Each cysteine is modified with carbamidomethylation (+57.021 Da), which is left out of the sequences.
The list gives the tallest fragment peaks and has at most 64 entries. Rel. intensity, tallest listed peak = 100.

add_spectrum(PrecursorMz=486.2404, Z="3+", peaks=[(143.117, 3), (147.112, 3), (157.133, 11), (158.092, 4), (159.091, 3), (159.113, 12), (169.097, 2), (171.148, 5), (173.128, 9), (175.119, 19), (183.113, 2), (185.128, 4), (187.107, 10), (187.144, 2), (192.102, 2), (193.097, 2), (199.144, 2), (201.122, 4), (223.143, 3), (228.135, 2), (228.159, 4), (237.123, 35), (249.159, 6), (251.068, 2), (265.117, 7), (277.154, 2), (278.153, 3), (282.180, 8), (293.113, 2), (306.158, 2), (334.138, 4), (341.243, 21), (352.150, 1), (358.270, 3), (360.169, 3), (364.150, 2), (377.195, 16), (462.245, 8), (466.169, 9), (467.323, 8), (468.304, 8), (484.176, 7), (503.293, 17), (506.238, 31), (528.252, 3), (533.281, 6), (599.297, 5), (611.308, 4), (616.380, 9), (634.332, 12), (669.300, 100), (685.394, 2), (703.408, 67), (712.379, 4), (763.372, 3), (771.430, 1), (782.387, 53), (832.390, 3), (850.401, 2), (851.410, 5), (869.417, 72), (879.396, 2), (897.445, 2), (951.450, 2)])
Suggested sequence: ALYGTTSETATWR
Match confidence: 0.90
Monoisotopic mass: 1455.6994 Da; Precursor error: -0.0 ppm; Share of listed intensity explained: 12%; Bonds covered: 8 of 12; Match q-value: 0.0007; Protein match: Neprilysin (MME, P08473); Location: 397-409; Organism: Homo sapiens; Residues the ladder does not order: A1-L2, Y3-T5, T11-W12
Peaks accounted for: 175.119 y1+ | 462.245 y3+ | 533.281 y4+ | 634.332 y5+ | 763.372 y6+ | 850.401 y7+ | 951.450 y8+ | 185.128 b2+ | 158.092 y1-NH3+ | 832.390 y7-H2O+ | 157.133 a2+ | 159.091 Imm-W

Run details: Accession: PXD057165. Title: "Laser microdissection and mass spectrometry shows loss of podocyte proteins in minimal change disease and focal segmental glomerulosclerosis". The sample was taken from Homo sapiens. The sample: material: kidney glomeruli (laser-microdissected, FFPE biopsy); clinical group: membranous nephropathy. Protein digestion was performed with trypsin. Measurements were performed with Q Exactive as the instrument.